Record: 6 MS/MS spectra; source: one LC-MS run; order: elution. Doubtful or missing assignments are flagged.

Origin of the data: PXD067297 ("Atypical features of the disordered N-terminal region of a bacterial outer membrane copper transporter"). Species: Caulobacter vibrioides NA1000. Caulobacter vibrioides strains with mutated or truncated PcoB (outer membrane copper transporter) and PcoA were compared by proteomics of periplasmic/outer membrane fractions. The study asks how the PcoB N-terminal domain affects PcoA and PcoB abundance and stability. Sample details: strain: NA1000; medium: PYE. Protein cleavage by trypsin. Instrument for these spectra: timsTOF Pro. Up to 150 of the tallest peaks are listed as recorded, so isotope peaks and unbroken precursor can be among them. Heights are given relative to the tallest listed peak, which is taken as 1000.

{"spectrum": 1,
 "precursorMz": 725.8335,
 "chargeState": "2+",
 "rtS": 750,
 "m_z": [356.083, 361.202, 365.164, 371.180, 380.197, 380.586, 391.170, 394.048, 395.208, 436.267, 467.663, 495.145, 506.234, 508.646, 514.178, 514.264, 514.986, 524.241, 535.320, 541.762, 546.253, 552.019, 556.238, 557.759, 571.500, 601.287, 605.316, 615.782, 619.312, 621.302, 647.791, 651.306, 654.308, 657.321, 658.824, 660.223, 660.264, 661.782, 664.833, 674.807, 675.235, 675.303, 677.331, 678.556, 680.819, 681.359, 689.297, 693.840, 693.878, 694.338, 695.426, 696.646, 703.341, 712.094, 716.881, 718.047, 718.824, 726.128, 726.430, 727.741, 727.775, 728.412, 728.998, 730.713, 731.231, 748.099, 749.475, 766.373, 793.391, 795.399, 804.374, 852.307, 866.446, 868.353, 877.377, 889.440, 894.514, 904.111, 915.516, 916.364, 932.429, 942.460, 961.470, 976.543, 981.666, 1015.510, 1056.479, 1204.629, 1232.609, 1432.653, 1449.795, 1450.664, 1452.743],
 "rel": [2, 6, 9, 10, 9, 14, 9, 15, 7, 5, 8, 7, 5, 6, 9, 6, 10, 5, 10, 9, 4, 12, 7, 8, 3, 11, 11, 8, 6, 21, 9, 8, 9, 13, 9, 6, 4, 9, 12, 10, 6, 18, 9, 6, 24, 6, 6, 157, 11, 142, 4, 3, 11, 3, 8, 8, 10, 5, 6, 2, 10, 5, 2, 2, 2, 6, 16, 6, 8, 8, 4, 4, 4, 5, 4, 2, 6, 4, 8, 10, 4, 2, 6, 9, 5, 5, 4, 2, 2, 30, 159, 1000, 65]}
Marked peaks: 395.208 y3 +GYR, 524.241 y4 +E, 621.302 y5 +P, 1056.479 b9, 506.234 y4-H2O, 380.197 y6-H2O++, 766.373 b7-CH4SO, 371.180 a3, 693.840 precursor-CH4SO++, 1450.664 precursor, 694.338 precursor-CH4SO++ M+1
Top hit: HNFGM(+15.99)ARPEGYR, probability 0.60

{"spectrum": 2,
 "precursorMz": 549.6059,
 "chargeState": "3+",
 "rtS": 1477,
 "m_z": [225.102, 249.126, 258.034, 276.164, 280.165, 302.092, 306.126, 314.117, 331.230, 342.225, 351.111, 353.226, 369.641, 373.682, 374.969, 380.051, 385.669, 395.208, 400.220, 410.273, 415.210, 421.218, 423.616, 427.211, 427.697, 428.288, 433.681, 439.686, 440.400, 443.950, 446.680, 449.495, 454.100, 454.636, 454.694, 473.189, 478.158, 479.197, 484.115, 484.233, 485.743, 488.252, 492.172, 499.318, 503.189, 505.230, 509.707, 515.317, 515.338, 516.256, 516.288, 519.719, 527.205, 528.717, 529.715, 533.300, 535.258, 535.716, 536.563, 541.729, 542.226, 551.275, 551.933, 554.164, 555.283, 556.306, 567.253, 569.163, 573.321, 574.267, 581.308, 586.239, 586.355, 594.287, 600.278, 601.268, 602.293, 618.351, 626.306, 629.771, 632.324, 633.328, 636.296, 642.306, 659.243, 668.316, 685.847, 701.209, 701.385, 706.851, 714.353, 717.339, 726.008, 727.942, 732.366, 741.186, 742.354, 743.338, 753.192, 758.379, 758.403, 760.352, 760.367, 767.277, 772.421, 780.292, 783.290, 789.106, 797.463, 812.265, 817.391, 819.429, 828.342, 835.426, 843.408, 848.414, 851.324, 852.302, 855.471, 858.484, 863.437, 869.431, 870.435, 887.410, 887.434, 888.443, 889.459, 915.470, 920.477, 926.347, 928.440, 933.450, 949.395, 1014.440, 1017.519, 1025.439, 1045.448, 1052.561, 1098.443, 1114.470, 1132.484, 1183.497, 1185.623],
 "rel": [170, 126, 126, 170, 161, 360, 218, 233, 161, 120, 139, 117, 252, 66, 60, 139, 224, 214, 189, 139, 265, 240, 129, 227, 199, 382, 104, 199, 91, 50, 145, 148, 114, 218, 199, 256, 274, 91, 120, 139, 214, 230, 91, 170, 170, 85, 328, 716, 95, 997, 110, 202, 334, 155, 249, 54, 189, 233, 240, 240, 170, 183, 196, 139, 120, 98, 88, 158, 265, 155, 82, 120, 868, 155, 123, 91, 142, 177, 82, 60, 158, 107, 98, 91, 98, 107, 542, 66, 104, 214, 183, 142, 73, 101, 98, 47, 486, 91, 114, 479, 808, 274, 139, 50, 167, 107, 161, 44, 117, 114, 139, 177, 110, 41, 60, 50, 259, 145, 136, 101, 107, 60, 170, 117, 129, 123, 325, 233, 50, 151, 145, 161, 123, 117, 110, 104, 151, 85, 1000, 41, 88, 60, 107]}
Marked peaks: 331.230 y3 +LAK, 428.288 y4 +P, 515.317 y5 +S, 586.355 y6 +A, 701.385 y7 +D, 758.403 y8 +G, 887.434 y9 +E, 685.847 y13++, 760.367 b6, 1132.484 b10, 410.273 y4-H2O, 869.431 y9-H2O, 870.435 y9-NH3, 415.210 b3-H2O, 516.256 b4-H2O, 742.354 b6-H2O, 743.338 b6-NH3, 1114.470 b10-H2O, 601.268 b11-H2O++, 249.126 a2, 732.366 a6, 888.443 y9 M+1
Top hit: EFRTPEEGDASPLAK, probability 0.99

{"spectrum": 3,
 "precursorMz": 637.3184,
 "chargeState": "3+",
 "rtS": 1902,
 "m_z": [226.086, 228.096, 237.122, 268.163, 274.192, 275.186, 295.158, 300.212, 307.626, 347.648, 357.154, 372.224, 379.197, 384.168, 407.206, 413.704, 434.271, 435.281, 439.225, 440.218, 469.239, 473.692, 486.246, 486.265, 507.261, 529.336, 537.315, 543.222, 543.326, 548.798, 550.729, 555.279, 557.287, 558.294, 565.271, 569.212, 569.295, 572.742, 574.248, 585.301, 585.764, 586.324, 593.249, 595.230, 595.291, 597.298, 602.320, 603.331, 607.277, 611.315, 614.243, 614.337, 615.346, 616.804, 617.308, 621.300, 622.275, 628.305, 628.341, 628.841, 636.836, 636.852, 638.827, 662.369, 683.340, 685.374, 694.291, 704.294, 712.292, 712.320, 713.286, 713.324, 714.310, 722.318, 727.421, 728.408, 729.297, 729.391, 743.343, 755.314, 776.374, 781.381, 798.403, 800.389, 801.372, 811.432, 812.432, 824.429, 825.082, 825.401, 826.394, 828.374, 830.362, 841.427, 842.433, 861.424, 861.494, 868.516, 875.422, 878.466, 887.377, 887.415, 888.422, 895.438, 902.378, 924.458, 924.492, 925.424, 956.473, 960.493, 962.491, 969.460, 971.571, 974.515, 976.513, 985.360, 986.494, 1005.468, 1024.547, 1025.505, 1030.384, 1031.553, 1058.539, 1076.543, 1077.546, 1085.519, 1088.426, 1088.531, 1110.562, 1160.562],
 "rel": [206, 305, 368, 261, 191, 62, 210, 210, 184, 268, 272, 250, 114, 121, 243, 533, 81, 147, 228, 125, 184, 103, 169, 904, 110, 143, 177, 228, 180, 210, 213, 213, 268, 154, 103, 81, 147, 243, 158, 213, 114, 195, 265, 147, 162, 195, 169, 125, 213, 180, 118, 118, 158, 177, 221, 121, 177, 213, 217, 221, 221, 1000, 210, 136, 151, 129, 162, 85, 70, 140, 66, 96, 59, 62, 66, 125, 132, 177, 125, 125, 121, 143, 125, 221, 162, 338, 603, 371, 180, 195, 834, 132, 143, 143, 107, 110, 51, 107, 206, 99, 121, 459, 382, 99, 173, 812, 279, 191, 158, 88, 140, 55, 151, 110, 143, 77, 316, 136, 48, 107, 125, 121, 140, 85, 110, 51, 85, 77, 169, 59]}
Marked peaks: 274.192 y2 +VR, 486.265 y4 +PD, 614.337 y5 +Q, 800.389 y7 +AD, 887.415 y8 +S, 986.494 y9 +V, 712.320 b6, 825.401 b7 +L, 924.458 b8 +V, 1110.562 b10 +VS, 469.239 y4-NH3, 597.298 y5-NH3, 969.460 y9-NH3, 812.432 y15-H2O++, 595.230 b5-H2O, 694.291 b6-H2O, 347.648 b6-H2O++, 440.218 internal QPDV, 713.324 b6 M+1, 888.422 y8 M+1
Top hit: HMDQTVLVVSADQPDVR, probability 0.99

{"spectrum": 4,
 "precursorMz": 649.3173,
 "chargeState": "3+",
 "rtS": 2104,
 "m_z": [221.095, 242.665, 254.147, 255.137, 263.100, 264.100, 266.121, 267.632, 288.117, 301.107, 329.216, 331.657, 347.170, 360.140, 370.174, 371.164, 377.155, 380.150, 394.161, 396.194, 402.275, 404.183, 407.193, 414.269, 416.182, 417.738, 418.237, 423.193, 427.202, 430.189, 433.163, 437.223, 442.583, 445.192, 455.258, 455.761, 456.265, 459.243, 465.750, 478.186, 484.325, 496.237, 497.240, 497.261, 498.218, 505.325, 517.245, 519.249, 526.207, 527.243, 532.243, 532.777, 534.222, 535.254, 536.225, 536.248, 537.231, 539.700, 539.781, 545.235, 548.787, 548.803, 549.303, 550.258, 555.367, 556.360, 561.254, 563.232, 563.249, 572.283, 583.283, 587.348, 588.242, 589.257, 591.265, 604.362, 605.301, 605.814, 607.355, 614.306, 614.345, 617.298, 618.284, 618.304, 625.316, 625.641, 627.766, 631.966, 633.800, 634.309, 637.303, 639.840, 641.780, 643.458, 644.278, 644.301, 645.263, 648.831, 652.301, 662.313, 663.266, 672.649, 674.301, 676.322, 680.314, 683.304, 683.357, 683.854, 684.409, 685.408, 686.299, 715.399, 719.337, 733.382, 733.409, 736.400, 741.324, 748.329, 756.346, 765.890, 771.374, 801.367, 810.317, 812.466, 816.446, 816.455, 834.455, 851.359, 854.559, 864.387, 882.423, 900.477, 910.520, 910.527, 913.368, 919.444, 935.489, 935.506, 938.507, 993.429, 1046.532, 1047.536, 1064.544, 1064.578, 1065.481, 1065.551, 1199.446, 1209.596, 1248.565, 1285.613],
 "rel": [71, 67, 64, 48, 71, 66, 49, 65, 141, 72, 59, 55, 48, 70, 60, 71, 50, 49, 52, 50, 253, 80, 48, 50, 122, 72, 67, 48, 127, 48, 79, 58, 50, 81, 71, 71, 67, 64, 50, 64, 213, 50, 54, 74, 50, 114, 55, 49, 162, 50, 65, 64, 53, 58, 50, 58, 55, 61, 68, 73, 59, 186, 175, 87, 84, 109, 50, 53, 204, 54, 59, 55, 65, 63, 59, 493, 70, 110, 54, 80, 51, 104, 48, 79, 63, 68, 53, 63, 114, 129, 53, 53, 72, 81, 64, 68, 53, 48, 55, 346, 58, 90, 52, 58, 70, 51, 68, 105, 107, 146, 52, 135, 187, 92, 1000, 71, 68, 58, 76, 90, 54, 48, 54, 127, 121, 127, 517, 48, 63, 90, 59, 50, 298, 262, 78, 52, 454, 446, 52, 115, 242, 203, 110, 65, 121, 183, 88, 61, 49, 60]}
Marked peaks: 402.275 y4, 604.362 y6 +TT, 733.409 y7 +E, 834.455 y8 +T, 417.738 y8++, 935.506 y9 +T, 1064.544 y10 +E, 532.777 y10++, 614.306 y11++ +Y, 765.890 y14++ +FVG, 625.641 y18+++, 416.182 b5, 563.249 b6 +F, 662.313 b7 +V, 719.337 b8 +G, 587.348 y6-NH3, 715.399 y7-H2O, 816.446 y8-H2O, 459.243 y9-H2O++, 1046.532 y10-H2O, 1209.596 y11-H2O, 605.301 y11-H2O++, 634.309 y12-NH3++, 683.357 y13-H2O++, 683.854 y13-NH3++, 545.235 b6-H2O, 644.301 b7-H2O, 864.387 b9-H2O, 993.429 b10-H2O, 535.254 a6, 288.117 internal ATD, 394.161 internal YET, 418.237 y8++ M+1, 1047.536 y10-H2O M+1
Top hit: AGATDFVGYETTETTGVVK, probability 0.99
Another precursor seems to contribute: AEWPQEAPVLR, charge 2, m/z 648.34; its peaks: 484.325 y4, 684.409 y6, 741.324 b6, 812.466 y7

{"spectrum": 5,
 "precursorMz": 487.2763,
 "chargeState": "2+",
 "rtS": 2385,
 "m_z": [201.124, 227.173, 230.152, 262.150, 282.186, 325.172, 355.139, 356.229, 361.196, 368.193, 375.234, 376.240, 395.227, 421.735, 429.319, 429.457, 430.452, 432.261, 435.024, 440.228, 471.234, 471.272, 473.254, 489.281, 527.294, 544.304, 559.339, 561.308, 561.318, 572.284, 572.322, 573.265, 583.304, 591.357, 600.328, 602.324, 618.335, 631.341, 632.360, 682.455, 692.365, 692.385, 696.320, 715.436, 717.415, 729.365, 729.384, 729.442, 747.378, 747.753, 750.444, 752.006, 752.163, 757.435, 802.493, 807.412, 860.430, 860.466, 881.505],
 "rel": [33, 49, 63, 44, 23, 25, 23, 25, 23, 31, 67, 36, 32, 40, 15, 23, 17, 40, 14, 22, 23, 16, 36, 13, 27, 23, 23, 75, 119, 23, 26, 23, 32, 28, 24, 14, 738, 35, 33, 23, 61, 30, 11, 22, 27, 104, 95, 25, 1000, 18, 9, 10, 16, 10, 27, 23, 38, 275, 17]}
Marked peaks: 262.150 y2 +SR, 375.234 y3 +L, 561.318 y4 +W, 618.335 y5 +G, 747.378 y6 +E, 860.466 y7 +L, 227.173 b2 +LL, 600.328 y5-H2O, 729.365 y6-H2O, 395.227 b4-H2O, 201.124 internal LS, 376.240 y3 M+1
Top hit: LLEGWLSR, probability 0.99

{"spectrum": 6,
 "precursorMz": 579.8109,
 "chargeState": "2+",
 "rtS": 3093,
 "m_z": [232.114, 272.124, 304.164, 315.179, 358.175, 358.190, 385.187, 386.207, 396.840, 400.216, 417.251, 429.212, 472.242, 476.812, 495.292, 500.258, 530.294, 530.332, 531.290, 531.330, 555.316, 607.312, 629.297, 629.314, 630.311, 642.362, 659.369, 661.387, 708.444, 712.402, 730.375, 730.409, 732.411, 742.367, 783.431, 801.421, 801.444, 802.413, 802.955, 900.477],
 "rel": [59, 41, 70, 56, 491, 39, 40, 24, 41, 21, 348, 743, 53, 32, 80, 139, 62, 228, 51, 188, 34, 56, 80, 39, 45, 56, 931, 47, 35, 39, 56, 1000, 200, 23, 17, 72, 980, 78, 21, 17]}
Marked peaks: 304.164 y2 +ER, 417.251 y3 +I, 530.332 y4 +L, 659.369 y5 +E, 730.409 y6 +A, 801.444 y7 +A, 358.175 b3 +(-17.03)-QFV, 429.212 b4 +A, 500.258 b5 +A, 629.297 b6 +E, 742.367 b7 +L, 400.216 y3-NH3, 712.402 y6-H2O, 783.431 y7-H2O, 272.124 internal AAE
Top hit: (-17.03)-QFVAAELIER, probability 0.99